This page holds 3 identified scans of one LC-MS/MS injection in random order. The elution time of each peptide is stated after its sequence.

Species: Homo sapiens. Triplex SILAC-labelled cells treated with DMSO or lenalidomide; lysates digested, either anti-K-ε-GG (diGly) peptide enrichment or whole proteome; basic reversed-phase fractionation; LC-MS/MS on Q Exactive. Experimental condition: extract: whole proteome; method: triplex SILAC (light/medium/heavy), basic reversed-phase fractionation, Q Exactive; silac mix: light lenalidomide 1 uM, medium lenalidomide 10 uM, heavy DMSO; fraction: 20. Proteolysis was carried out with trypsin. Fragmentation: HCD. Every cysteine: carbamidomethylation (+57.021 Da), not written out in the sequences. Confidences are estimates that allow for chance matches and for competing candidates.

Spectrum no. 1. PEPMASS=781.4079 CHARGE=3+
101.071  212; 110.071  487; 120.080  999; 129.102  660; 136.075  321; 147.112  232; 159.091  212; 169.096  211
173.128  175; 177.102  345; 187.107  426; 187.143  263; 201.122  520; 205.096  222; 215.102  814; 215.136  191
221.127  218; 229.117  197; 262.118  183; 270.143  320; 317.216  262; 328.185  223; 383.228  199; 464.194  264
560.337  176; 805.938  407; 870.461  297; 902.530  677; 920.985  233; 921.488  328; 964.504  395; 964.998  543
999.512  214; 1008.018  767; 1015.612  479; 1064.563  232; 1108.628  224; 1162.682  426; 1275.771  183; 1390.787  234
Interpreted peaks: 101.071 Q immonium, 120.080 F immonium, 129.102 y(1)-H2O, 136.075 Y immonium, 147.112 y(1), 173.128 internal IS-CO, 187.107 a(2), 187.143 internal IT-CO, 201.122 internal IS, 215.102 b(2), 215.136 internal IT, 229.117 internal DI, 317.216 y(3), 328.185 b(3), 560.337 y(5), 805.938 y(14)(2+), 870.461 y(15)(2+), 902.530 y(8), 920.985 y(16)(2+), 921.488 y(16)(2+) M+1, 964.504 y(17)(2+), 964.998 y(17)(2+) M+1, 999.512 y(18)-NH3(2+), 1008.018 y(18)(2+), 1015.612 y(9), 1064.563 y(19)(2+), 1162.682 y(10), 1275.771 y(11), 1390.787 y(12)
Candidate: VDISSTEGYDLFITQLKDGLK (99%)
tR = 91.4 min

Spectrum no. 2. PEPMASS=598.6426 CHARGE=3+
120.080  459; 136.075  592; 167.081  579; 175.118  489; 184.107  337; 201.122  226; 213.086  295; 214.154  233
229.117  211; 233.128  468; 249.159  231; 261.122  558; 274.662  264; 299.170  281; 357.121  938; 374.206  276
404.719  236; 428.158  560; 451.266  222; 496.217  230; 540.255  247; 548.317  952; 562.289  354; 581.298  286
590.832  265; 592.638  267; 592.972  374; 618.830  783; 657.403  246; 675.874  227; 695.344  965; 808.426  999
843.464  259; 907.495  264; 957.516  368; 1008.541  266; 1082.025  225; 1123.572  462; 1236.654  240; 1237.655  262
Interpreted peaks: 136.075 Y immonium, 175.118 y(1), 201.122 internal TV, 229.117 internal ID, 299.170 internal NAI, 357.121 b(3)-NH3, 404.719 y(6)(2+), 428.158 b(4)-NH3, 540.255 b(5)-H2O, 562.289 y(9)(2+), 581.298 y(4), 592.638 precursor-H2O(3+), 592.972 precursor-NH3(3+), 618.830 y(10)(2+), 695.344 y(5), 808.426 y(6), 907.495 y(7), 1008.541 y(8), 1123.572 y(9), 1236.654 y(10), 1237.655 y(10) M+1
Candidate: QMNAIIDTVINYKDR (99%)
tR = 70.8 min

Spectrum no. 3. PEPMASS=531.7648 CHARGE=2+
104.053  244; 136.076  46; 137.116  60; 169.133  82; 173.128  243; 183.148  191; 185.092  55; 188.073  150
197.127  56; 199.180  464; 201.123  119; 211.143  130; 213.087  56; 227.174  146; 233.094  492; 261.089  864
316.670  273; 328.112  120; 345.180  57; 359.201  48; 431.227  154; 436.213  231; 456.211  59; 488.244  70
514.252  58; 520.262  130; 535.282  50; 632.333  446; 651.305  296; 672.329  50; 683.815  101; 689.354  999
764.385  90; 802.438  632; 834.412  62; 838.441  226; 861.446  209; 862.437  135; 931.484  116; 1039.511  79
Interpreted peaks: 104.053 M immonium, 169.133 internal PV-CO, 197.127 internal PV, 233.094 a(2), 261.089 b(2), 316.670 y(6)(2+), 345.180 y(7)(2+), 436.213 y(4), 535.282 y(5), 632.333 y(6), 672.329 y(7)-NH3, 689.354 y(7), 802.438 y(8), 931.484 y(9)
Candidate: MEIGPVSSSR (99%)
tR = 37.6 min